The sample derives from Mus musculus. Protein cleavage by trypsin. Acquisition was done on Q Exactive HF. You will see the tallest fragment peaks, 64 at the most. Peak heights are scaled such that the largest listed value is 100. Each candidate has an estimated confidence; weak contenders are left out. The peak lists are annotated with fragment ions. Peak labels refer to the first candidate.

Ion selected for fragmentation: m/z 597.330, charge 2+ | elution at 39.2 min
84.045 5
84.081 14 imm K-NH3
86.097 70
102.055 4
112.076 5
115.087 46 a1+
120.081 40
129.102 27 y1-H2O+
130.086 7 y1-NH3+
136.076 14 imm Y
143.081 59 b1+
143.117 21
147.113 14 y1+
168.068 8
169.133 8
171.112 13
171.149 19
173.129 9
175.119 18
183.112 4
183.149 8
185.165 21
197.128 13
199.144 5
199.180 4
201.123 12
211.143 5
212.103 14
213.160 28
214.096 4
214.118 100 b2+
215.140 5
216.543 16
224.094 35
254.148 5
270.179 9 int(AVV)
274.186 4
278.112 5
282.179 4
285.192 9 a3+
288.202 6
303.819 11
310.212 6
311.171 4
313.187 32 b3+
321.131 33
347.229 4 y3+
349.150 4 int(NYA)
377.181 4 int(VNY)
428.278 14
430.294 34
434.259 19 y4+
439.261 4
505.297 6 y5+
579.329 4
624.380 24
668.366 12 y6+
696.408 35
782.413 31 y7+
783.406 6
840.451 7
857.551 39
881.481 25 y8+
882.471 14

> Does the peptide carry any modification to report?
Yep: carbamylation on the N-terminus.

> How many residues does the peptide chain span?
11 residues.

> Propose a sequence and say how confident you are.
[Carbamyl]-VAVVNYASTVK
Posterior probability: 0.85
Alternative assignments: something else - 0.15

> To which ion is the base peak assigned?
That peak, m/z 214.118, is b2+: the first 2 residues (VA), charge 1+.

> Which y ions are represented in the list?
y1, y3, y4, y5, y6, y7 and y8.